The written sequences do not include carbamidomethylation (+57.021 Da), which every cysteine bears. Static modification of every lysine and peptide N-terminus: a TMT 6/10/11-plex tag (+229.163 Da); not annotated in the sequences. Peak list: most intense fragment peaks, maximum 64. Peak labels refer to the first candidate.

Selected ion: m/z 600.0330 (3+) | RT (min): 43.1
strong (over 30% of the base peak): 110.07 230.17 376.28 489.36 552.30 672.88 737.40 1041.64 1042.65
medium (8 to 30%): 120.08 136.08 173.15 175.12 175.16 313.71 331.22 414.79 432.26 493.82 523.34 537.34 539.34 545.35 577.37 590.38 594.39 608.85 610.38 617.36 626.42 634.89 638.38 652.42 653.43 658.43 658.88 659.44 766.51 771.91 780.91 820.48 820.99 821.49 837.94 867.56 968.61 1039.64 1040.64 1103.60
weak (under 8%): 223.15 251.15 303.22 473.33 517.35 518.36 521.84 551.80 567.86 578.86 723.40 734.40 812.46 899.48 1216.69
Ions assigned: 120.08 (imm. F) | 230.17 (whole tag) | 376.28 (y1) | 414.79 (b3++) | 493.82 (b5++) | 523.34 (y2) | 537.34 (b6++) | 594.39 (y3) | 638.38 (b8++) | 812.46 (y5) | 899.48 (y6)
Candidate: KIQASSMAFK (0.90)
PTMs: only the fixed ones
Chemical formula: C73[13C]12H143N16[15N]3O20S
Theoretical neutral mass: 1797.0791 Da
Bond coverage: 7 of 9
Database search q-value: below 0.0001
Stretches of unproven order: K1-Q3

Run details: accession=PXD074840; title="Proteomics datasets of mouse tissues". The sample analysed here came from Mus musculus. Sample details: strain: C57BL/6N; sex: male and female mixed in TMT set. Proteins were proteolysed with trypsin. Which instrument and fragmentation? Orbitrap Exploris 240 and HCD.